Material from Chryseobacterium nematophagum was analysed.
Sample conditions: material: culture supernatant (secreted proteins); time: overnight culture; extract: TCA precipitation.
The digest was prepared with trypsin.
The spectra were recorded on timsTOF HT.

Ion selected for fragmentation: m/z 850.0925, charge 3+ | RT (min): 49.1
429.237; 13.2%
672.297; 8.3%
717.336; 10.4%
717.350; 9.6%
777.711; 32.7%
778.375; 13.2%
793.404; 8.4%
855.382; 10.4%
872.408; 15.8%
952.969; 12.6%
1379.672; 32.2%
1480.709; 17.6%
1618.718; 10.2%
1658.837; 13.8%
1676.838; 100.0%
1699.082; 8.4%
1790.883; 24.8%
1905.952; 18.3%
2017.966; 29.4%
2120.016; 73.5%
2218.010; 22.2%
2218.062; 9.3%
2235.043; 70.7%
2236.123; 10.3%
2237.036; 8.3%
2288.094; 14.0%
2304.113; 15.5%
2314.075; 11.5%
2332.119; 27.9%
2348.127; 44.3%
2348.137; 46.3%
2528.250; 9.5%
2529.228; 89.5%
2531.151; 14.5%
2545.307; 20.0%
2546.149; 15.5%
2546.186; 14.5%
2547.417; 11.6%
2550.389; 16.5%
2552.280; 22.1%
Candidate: SLLDTNNNPVTGN(deam)LTYLGHAYNR [80%]
Ions assigned:
429.237; 13.2% = b4
672.297; 8.3% = unknown
717.336; 10.4% = y6
717.350; 9.6% = unknown
777.711; 32.7% = unknown
778.375; 13.2% = unknown
793.404; 8.4% = unknown
855.382; 10.4% = b8-17
872.408; 15.8% = b8
952.969; 12.6% = y17^2+
1379.672; 32.2% = y12
1480.709; 17.6% = y13
1618.718; 10.2% = unknown
1658.837; 13.8% = y15-18
1676.838; 100.0% = y15
1699.082; 8.4% = unknown
1790.883; 24.8% = y16
1905.952; 18.3% = unknown
2017.966; 29.4% = unknown
2120.016; 73.5% = y19
2218.010; 22.2% = y20-17
2218.062; 9.3% = unknown
2235.043; 70.7% = y20
2236.123; 10.3% = unknown
2237.036; 8.3% = unknown
2288.094; 14.0% = unknown
2304.113; 15.5% = unknown
2314.075; 11.5% = unknown
2332.119; 27.9% = unknown
2348.127; 44.3% = y21
2348.137; 46.3% = unknown
2528.250; 9.5% = unknown
2529.228; 89.5% = unknown
2531.151; 14.5% = unknown
2545.307; 20.0% = unknown
2546.149; 15.5% = unknown
2546.186; 14.5% = unknown
2547.417; 11.6% = unknown
2550.389; 16.5% = unknown
2552.280; 22.1% = unknown